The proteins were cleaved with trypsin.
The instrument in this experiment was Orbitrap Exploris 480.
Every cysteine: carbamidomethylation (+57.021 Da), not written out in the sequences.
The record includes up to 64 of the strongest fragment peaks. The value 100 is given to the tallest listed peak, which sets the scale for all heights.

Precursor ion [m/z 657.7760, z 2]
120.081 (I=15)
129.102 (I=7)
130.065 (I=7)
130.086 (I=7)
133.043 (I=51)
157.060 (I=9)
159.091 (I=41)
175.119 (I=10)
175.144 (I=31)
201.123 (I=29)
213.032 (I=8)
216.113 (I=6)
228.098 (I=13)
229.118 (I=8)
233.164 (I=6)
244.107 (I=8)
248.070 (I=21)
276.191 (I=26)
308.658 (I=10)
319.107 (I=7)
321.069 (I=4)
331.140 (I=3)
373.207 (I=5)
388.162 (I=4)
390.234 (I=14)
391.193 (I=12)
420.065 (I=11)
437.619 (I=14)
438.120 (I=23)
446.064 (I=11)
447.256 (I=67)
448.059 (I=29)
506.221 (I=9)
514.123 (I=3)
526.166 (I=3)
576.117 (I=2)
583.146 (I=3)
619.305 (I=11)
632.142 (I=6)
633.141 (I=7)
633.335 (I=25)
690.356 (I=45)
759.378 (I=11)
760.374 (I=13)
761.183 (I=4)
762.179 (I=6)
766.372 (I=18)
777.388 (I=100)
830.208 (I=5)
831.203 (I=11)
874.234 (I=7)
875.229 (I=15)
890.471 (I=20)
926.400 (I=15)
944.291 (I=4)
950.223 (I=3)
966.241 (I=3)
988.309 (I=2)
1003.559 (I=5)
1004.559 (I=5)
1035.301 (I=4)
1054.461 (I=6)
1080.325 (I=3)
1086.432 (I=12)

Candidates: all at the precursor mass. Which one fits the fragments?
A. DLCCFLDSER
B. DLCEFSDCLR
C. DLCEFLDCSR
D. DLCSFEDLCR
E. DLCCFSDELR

The answer is A, DLCCFLDSER. Matching b and y ions: 8 for A, 4 for B, 4 for C, 4 for D and 6 for E.

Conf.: 99%
Annotated peaks:
- 175.119: y1
- 391.193: y3
- 506.221: y4
- 619.305: y5
- 766.372: y6
- 926.400: y7
- 1086.432: y8
- 229.118: b2
- 201.123: a2
- 120.081: imm F
- 133.043: imm C(cam)